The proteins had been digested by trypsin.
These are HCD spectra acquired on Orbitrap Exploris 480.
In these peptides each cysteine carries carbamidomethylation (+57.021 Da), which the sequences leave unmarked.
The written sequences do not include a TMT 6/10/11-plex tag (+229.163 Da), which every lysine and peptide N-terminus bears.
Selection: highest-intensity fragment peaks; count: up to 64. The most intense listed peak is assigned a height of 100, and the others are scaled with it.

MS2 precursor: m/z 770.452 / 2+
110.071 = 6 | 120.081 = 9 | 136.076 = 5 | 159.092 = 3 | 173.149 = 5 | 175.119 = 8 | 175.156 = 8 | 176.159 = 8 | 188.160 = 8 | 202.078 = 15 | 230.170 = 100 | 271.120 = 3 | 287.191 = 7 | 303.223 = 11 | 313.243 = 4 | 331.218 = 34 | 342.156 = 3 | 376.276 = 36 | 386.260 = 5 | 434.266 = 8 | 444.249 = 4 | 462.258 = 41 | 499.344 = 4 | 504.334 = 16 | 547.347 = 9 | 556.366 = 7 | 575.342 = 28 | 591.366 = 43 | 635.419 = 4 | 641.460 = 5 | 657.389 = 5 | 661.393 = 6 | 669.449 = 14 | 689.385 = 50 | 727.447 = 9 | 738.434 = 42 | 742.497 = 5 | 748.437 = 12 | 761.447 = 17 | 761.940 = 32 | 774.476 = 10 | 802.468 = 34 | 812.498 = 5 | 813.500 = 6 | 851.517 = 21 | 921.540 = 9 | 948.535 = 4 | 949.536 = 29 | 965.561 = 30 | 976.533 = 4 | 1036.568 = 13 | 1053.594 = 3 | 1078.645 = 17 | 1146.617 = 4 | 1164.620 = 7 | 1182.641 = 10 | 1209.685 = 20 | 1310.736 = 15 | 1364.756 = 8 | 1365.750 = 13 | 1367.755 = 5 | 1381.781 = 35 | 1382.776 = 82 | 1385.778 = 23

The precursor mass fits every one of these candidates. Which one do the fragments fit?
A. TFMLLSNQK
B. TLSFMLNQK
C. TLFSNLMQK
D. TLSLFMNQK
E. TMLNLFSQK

Pick E, TMLNLFSQK.

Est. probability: 99%
Ions assigned: 120.081 -> imm(F), 230.170 -> intact tag, 303.223 -> a1+, 331.218 -> b1+, 376.276 -> y1+, 434.266 -> a2+, 444.249 -> b2-H2O+, 462.258 -> b2+, 504.334 -> y2+, 547.347 -> a3+, 575.342 -> b3+, 591.366 -> y3+, 661.393 -> a4+, 689.385 -> b4+, 738.434 -> y4+, 761.447 -> p-H2O++, 761.940 -> p-NH3++, 774.476 -> a5+, 802.468 -> b5+, 851.517 -> y5+, 921.540 -> a6+, 948.535 -> y6-NH3+, 949.536 -> b6+, 965.561 -> y6+, 1036.568 -> b7+, 1078.645 -> y7+, 1146.617 -> b8-H2O+, 1164.620 -> b8+, 1209.685 -> y8+